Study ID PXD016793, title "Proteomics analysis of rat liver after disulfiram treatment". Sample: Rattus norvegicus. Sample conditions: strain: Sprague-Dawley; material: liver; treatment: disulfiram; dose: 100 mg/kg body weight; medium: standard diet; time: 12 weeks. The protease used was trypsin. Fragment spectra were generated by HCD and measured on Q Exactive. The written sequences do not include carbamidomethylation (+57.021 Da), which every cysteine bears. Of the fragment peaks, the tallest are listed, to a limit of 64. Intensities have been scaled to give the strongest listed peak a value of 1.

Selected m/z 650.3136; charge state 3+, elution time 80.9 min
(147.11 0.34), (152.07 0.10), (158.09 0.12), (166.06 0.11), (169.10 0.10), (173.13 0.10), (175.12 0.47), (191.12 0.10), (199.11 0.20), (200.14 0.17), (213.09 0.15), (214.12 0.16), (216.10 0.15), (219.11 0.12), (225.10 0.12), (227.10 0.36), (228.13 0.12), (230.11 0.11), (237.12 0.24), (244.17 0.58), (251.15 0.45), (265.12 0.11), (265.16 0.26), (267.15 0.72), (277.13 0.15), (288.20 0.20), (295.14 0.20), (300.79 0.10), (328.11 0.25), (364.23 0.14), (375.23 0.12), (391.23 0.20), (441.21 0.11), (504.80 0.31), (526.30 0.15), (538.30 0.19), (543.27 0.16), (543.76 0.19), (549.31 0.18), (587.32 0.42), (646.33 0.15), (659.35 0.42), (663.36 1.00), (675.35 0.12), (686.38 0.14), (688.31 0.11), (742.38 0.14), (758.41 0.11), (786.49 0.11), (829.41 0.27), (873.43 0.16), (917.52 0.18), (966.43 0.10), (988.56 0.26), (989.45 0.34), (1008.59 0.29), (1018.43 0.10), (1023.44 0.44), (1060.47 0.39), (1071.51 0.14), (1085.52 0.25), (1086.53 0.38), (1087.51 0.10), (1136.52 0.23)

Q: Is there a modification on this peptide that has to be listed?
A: Modifications to report: none.

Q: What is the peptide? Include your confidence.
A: IHLGQNPEACSSYTFPK [high, 99%]

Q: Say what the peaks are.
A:
y1 147.11
y2 244.17
b2 251.15
b3 364.23
y3 391.23
b5 549.31
b6-NH3 646.33
b6 663.36
y6 742.38
y7 829.41
y8 989.45
y9 1060.47